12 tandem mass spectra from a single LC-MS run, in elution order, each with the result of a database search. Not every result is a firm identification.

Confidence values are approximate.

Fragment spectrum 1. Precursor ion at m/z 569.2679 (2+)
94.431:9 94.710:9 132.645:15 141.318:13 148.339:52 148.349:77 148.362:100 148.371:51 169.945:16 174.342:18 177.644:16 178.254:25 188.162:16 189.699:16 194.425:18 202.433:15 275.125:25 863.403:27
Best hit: HHTSAEEAQK [tentative, 60%]
Ions assigned: y8 at 863.403, b2 at 275.125

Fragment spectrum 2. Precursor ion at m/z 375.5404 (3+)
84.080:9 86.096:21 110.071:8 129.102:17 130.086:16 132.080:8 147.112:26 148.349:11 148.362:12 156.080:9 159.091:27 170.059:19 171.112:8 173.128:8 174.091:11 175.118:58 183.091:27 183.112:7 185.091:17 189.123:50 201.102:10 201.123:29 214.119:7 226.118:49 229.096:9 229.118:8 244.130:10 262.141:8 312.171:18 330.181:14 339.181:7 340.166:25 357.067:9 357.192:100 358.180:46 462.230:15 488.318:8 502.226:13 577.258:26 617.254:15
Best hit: APGHHHTLVR [fairly confident, 90%]
Ions assigned: y1 at 175.118, b3 at 226.118, immonium L/I at 86.096, y4 at 488.318, immonium H at 110.071

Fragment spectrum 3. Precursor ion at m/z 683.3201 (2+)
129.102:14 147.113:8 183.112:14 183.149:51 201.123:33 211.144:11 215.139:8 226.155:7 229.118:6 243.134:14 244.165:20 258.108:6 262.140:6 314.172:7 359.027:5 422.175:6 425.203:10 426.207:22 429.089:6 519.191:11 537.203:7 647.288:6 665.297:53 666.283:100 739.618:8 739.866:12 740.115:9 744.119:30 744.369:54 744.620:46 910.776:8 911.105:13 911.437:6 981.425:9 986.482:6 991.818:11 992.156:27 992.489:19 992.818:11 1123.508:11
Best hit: IEAASTTQDQC[+71.0371]K [fairly confident, 90%]
Ions assigned: y1-H2O at 129.102, b2 at 243.134, y10 at 1123.508, y8 at 981.425, y1 at 147.113, a2 at 215.139, b3 at 314.172

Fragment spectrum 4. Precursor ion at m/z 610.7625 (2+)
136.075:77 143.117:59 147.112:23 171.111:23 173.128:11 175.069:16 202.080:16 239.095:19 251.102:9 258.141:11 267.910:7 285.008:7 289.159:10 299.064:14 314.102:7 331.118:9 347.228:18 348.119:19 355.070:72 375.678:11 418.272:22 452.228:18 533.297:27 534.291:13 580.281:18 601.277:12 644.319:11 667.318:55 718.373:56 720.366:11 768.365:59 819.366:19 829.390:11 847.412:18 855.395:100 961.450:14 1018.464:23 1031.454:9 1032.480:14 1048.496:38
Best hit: DSYSTSQYNR [confident, 99%]
Ions assigned: y7 at 855.395, immonium Y at 136.075, y6 at 768.365, y5 at 667.318, y8 at 1018.464, b3-H2O at 348.119, y3 at 452.228, y4 at 580.281, a2 at 175.069, y6-H2O++ at 375.678, y2 at 289.159, int. SY at 251.102

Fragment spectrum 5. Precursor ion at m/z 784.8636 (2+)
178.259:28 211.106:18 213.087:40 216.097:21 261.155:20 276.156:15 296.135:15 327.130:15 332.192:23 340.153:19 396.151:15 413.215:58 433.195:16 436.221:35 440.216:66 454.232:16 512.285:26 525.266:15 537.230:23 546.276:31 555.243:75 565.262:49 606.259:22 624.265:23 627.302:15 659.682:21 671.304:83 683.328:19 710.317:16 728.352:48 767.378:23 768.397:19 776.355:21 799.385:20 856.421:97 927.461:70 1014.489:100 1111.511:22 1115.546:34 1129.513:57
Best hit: (pyro)-QVENTSAGATDVHEK [confident, 99%]
Ions assigned: y10 at 1014.489, y8 at 856.421, y13-NH3++ at 671.304, b5 at 555.243, y9 at 927.461, y3 at 413.215, y6 at 728.352, y11 at 1115.546, y4 at 512.285, b5-H2O at 537.230, b6-H2O at 624.265, int. NT at 216.097, parent-NH3++ at 776.355, y7 at 799.385, b3 at 340.153, b2 at 211.106, y5 at 627.302, y2 at 276.156

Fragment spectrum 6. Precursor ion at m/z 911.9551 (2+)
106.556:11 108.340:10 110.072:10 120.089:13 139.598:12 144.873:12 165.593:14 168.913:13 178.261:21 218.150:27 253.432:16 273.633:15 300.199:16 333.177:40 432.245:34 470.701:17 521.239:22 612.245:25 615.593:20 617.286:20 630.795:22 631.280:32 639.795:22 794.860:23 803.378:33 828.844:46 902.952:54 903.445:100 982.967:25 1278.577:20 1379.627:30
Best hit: QEQDQIRNEHIVDAK [fairly confident, 90%]
Ions assigned: parent-NH3++ at 903.445, parent-H2O++ at 902.952, y3 at 333.177, y4 at 432.245, b13++ at 803.378, b10-NH3++ at 631.280, y2 at 218.150, b10-H2O++ at 630.795, b10++ at 639.795, b10 at 1278.577, immonium H at 110.072

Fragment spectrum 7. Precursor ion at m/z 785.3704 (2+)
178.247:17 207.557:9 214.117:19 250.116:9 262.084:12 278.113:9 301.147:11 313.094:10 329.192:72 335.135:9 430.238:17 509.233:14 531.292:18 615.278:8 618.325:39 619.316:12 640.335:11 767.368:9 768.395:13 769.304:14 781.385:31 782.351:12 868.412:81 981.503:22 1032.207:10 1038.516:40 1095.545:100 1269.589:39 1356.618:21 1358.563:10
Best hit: GGVSC[+71.0371]GGLSYSTTPGR [fairly confident, 90%]
Ions assigned: y11 at 1095.545, y8 at 868.412, y3 at 329.192, y10 at 1038.516, y12 at 1269.589, y6 at 618.325, y7 at 781.385, y9 at 981.503, y13 at 1356.618, b3 at 214.117, y5 at 531.292, y4 at 430.238, int. SC[+71.0371] at 262.084, b4 at 301.147

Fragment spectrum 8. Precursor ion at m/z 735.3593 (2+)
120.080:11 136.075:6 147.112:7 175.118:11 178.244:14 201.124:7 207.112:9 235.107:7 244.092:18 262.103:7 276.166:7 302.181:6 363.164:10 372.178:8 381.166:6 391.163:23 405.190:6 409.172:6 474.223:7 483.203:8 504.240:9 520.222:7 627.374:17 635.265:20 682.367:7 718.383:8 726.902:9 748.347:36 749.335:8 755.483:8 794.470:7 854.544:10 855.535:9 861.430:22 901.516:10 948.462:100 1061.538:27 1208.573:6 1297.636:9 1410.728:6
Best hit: SSSFISILDDETR [confident, 99%]
Ions assigned: y8 at 948.462, y6 at 748.347, y9 at 1061.538, b4-H2O at 391.163, y7 at 861.430, y5 at 635.265, b3-H2O at 244.092, immonium F at 120.080, y1 at 175.118, int. SF-CO at 207.112, b5-H2O at 504.240, y2 at 276.166, b3 at 262.103, int. SF at 235.107, int. IS at 201.124, b4 at 409.172

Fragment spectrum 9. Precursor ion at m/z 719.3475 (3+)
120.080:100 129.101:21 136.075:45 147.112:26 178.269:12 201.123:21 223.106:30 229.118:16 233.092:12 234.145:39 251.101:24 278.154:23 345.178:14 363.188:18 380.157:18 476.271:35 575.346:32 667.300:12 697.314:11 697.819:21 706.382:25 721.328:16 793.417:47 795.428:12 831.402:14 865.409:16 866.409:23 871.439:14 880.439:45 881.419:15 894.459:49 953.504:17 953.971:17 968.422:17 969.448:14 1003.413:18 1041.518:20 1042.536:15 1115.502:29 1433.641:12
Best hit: YSFPTKDEFFTSMVLESK [confident, 99%]
Ions assigned: immonium F at 120.080, y8 at 894.459, y7 at 793.417, immonium Y at 136.075, y2 at 234.145, y4 at 476.271, y5 at 575.346, a2 at 223.106, b9 at 1115.502, y1 at 147.112, y6 at 706.382, b2 at 251.101, y1-H2O at 129.101, y9 at 1041.518, b3-H2O at 380.157, y3 at 363.188, b8 at 968.422, y15-NH3++ at 871.439, y14++ at 831.402, y3-H2O at 345.178, b2-H2O at 233.092, b12-NH3 at 1433.641

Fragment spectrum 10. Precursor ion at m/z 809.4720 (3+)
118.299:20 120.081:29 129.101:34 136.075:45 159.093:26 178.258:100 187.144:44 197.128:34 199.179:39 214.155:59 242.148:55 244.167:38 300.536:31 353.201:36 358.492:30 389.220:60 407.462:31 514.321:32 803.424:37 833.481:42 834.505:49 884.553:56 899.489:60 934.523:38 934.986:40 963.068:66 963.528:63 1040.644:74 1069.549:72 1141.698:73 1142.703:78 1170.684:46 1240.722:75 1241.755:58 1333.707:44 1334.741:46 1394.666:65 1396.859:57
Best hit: QLFIGAEGTIGVVTGVSIVAAAKPK [fairly confident, 90%]
Ions assigned: y12 M+1 at 1142.703, y11 at 1040.644, y12 at 1141.698, b11-H2O at 1069.549, y21++ at 963.068, b3 at 389.220, a2 at 214.155, y15 at 1396.859, y9 at 884.553, b2 at 242.148, y18++ at 834.505, y2 at 244.167, y1-H2O at 129.101, immonium F at 120.081

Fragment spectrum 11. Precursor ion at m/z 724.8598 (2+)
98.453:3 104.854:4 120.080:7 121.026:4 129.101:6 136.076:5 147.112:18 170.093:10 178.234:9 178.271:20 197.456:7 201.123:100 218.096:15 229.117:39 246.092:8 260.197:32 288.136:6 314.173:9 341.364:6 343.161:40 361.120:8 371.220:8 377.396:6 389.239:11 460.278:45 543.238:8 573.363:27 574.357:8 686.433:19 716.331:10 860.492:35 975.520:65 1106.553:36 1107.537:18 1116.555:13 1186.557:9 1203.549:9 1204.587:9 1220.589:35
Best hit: DLNMDC[+71.0371]IIAEIK [fairly confident, 90%]
Ions assigned: a2 at 201.123, y8 at 975.520, y4 at 460.278, b3 at 343.161, b2 at 229.117, y9 at 1106.553, y10 at 1220.589, y7 at 860.492, y2 at 260.197, y5 at 573.363, y6 at 686.433, y1 at 147.112, int. NM-CO at 218.096, y3 at 389.239, int. IAE at 314.173, int. NM at 246.092, int. NMD at 361.120, int. C[+71.0371]I at 288.136, y1-H2O at 129.101

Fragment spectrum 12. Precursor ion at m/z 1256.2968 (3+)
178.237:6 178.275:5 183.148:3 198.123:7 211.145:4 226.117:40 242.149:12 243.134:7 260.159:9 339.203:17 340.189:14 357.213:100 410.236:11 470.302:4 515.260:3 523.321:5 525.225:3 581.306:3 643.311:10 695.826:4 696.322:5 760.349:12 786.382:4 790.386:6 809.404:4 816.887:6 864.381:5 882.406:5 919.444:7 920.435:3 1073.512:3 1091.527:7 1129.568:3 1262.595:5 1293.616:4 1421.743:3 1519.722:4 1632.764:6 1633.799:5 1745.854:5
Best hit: IGC[+71.0371]GLQFETAGNQELLMLQQGLDADGNPLQALPQL [fairly confident, 90%]
Ions assigned: y3 at 357.213, int. PQ at 226.117, y3-H2O at 339.203, y3-NH3 at 340.189, y2-H2O at 242.149, int. PLQA at 410.236, b6 at 643.311, y2 at 260.159, y2-NH3 at 243.134, b8 at 919.444, int. PQ-CO at 198.123, b10 at 1091.527, b7 at 790.386, b15 at 1632.764, int. PLQAL at 523.321, b16 at 1745.854, b12 at 1262.595, y4 at 470.302, int. PL at 211.145, b5 at 515.260, b10-H2O at 1073.512, int. PL-CO at 183.148

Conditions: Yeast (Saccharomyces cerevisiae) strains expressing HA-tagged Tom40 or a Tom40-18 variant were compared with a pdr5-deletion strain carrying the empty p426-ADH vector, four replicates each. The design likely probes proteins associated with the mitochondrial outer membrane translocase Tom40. Sample conditions: organism: Saccharomyces cerevisiae. Digested with trypsin. Which fragmentation method? HCD.